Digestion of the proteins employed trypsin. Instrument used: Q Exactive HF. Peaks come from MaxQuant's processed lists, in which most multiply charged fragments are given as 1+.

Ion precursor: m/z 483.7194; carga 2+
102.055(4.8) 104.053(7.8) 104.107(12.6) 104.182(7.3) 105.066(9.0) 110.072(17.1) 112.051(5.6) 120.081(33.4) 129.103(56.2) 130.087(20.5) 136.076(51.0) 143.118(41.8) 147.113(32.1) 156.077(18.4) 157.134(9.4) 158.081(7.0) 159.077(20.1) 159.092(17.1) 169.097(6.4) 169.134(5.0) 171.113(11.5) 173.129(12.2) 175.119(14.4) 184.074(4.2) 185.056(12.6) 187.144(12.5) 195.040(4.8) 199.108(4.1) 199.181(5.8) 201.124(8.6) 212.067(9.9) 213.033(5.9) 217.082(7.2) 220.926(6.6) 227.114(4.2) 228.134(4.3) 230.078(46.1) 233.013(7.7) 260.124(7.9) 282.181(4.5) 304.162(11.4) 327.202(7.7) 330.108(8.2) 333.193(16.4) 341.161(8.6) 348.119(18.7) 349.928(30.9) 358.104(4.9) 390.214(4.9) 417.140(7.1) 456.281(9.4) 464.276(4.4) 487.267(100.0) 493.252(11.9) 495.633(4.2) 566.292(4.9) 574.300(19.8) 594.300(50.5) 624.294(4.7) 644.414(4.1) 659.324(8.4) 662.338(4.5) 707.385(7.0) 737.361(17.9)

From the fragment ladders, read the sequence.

The neutral mass is 965.424 Da for the 2+ precursor at m/z 483.7194.

y ladder, starting at 19.018 for water plus a proton, read from the C-terminus:
y1 147.113: +128.095 = K
y2 333.193: +186.080 = W
y3 390.214: +57.021 = G
y4 487.267: +97.053 = P
y5 574.300: +87.033 = S
y6 737.361: +163.061 = Y
Intact peptide (MH+) less the final y ion: 229.07 = a gap consistent with D + N

Sequence with mass gaps: [gap 229.07]YSPGWK.

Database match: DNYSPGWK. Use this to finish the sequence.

229.07 = DN (calculated 229.070)
The peptide's calculated mass is 965.424 Da.

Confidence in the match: 0.99
Labelled peaks:
y1-H2O+: 129.10
y1-NH3+: 130.09
Imm-Y: 136.08
y1+: 147.11
Imm-W: 159.09
b2-H2O+: 212.07
b2+: 230.08
y2+: 333.19
internal PGW: 341.16
y3+: 390.21
y4+: 487.27
y5+: 574.30
y6+: 737.36